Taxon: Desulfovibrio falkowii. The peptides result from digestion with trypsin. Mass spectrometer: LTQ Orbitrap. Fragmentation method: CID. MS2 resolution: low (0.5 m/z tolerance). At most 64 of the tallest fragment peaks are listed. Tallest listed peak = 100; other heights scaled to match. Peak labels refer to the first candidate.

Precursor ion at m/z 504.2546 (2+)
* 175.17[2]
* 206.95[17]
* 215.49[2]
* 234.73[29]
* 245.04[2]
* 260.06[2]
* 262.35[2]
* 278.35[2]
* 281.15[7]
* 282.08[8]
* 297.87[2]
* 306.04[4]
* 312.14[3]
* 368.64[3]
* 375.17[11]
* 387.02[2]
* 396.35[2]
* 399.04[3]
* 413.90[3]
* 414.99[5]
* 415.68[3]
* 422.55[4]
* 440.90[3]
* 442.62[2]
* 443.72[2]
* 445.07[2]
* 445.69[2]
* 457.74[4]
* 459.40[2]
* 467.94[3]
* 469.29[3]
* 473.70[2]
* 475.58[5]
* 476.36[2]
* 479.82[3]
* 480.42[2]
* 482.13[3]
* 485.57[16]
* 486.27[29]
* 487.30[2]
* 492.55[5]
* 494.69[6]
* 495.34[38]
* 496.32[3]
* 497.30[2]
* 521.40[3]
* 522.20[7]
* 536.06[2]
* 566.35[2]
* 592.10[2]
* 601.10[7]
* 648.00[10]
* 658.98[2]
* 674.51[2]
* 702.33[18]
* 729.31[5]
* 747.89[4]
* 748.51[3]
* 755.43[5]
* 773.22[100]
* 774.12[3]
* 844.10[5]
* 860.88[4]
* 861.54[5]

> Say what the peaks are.
260.06 (y2), 486.27 (y4), 702.33 (y6), 773.22 (y7), 306.04 (b3), 522.20 (b5), 206.95 (a2), 234.73 (b2 or y4-H2O 2+), 495.34 (precursor-H2O 2+), 487.30 (y4 isotope), 774.12 (y7 isotope)

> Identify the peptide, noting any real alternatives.
YAATDPELK
How sure: confident

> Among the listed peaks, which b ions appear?
b3 and b5.

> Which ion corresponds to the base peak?
m/z 773.22 = y7; the last 7 residues (ATDPELK), charge 1+.

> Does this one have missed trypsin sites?
Zero.

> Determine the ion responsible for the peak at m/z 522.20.
The signal at m/z 522.20 corresponds to b5, namely the first 5 residues (YAATD), charge 1+.